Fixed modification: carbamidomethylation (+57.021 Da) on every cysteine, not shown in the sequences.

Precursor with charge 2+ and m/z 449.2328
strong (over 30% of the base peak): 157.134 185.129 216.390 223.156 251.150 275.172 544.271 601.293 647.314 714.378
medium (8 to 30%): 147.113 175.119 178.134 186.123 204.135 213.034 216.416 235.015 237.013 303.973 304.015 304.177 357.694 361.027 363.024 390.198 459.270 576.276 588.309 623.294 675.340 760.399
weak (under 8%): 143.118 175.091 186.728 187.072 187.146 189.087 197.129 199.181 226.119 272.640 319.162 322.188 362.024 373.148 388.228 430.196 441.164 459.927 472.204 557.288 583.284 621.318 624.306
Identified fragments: 147.113 [y1], 204.135 [y2], 275.172 [y3], 390.198 [y4], 576.276 [y5], 647.314 [y6], 760.399 [y7], 251.150 [b2], 322.188 [b3], 623.294 [b5], 186.123 [y2-H2O], 304.177 [b3-H2O], 223.156 [a2], 373.148 [int AWD]
Putative peptide: HLAWDAGK (confident, 99%)
Mods: none; Elemental formula: C41H60N12O11; Precursor error: +0.7 ppm; Explained intensity: 35%; Bonds covered: 7 of 7; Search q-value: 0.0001; Protein's organism: Danio rerio; Observed mass: 896.451 Da; Residues whose order the peaks leave open: none

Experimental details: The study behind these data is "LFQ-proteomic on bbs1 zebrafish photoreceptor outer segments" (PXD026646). The origin of the sample is Danio rerio. Sample conditions: material: photoreceptor outer segments (retina); genotype: bbs1 knockout; time: adult, 5 months; extract: sucrose gradient enriched outer segments. Digestion of the proteins employed trypsin. The instrument in this experiment was Q Exactive HF; ions were fragmented by HCD.